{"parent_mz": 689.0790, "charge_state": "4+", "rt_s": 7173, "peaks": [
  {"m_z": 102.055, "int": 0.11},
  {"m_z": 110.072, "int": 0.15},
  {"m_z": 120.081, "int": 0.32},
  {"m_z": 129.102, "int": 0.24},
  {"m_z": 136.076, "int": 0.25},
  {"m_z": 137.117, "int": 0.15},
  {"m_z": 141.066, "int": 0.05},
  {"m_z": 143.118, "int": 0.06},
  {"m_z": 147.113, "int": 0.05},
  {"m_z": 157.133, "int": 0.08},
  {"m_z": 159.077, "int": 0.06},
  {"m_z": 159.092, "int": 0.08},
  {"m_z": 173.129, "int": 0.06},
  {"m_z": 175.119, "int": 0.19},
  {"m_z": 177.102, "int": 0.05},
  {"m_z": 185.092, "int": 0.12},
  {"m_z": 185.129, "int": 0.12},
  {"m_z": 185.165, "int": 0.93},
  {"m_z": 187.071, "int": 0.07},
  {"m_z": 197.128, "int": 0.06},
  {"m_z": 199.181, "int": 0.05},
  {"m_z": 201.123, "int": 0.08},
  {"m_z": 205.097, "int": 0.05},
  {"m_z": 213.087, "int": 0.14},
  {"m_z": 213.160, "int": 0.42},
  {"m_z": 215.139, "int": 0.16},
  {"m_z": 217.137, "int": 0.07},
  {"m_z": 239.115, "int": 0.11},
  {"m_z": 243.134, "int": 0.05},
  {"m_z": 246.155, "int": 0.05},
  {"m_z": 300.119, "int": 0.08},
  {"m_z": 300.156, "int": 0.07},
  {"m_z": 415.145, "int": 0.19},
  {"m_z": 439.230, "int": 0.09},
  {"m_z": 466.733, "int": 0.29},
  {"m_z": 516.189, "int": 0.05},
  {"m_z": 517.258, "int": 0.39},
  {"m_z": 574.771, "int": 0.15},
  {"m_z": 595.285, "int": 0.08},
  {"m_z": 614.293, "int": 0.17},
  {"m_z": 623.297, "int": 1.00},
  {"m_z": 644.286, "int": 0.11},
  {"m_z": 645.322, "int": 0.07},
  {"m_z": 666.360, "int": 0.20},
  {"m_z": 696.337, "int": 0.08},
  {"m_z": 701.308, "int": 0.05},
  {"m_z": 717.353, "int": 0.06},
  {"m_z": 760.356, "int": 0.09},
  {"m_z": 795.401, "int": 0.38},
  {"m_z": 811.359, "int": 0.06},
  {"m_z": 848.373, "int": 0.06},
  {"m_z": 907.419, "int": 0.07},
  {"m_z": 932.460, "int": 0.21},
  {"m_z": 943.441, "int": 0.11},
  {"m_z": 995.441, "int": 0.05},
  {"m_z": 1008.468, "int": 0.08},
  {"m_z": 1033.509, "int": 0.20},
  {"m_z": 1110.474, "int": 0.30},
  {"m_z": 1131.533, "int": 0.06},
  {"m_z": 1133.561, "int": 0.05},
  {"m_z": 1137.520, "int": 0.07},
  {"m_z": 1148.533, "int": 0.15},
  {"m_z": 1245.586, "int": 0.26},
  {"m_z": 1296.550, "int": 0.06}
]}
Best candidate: VLADPSDDTKGFFDPN(deam)THENLTYR, fairly high
PTMs: deamidation on N16
Theoretical neutral mass: 2752.2617 Da
Precursor error: +9.2 ppm
Share of listed intensity explained: 75%
Bond coverage: 9 of 23
Protein: Plectin (PLEC, Q15149)
Residues: 3638-3661
Species: Homo sapiens
Precursor neutral mass: 2752.287 Da
Order taken from the database: V1-L2, A3-D14, N20-L21, T22-Y23
Fragment matches: immonium E 102.06; immonium H 110.07; immonium F 120.08; immonium Y 136.08; int LA-CO 157.13; int AD-CO 159.08; y1 175.12; int GF-CO 177.10; int PS 185.09; int LA 185.13; a2 185.17; int AD 187.07; int LT-H2O 197.13; int GF 205.10; int DP 213.09; b2 213.16; int LT 215.14; int TH 239.12; int DPS 300.12; int LAD 300.16; int DPSD 415.15; y3 439.23; y7^2+ 466.73; y8^2+ 517.26; y9^2+ 574.77; y10-H2O^2+ 614.29; y10^2+ 623.30; int PSDDTK 644.29; y5 666.36; y6 795.40; y7 932.46; y8 1033.51; y9 1148.53; y10 1245.59

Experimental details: Material from Homo sapiens was analysed. Experimental condition: material: breast tumour tissue (FFPE) spiked with super-SILAC mix. Enzymatic digestion was performed using trypsin. MS/MS fragmentation: HCD.